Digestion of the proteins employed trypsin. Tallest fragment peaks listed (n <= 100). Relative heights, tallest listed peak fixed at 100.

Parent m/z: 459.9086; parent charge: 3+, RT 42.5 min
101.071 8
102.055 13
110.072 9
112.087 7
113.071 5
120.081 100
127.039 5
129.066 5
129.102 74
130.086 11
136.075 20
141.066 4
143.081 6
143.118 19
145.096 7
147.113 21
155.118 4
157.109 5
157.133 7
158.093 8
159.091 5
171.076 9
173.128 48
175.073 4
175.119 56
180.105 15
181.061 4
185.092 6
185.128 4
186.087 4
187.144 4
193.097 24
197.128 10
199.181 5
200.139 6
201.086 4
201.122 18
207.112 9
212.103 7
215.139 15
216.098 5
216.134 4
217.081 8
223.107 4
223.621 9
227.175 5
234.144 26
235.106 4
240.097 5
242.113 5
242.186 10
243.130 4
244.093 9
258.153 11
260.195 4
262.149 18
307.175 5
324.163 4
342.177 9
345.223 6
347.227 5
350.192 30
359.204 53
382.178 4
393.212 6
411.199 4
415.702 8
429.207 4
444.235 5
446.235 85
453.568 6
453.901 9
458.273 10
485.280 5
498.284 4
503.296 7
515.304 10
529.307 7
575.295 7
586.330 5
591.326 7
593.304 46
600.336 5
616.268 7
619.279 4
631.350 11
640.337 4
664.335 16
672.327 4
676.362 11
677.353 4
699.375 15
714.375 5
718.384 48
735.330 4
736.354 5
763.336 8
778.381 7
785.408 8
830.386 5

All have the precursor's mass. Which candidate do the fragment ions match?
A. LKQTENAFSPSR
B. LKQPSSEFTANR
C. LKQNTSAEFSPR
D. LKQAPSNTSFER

A, peptide LKQTENAFSPSR. The number of matched b and y ions is 14 for A, 2 for B, 4 for C and 2 for D.

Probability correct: 0.99
Explained peaks:
Q immonium 101.071
E immonium 102.055
R-NH3 immonium 112.087
F immonium 120.081
y1-H2O 157.109
y1-NH3 158.093
y1 175.119
y3++ 180.105
y4++ 223.621
b2 242.186
y2 262.149
y6-NH3++ 324.163
y3-NH3 342.177
y3 359.204
b7++ 393.212
y4-NH3 429.207
y4 446.235
p-H2O+++ 453.901
y5-H2O 575.295
y5 593.304
b5 600.336
y6 664.335
b6 714.375
y7 778.381
b7 785.408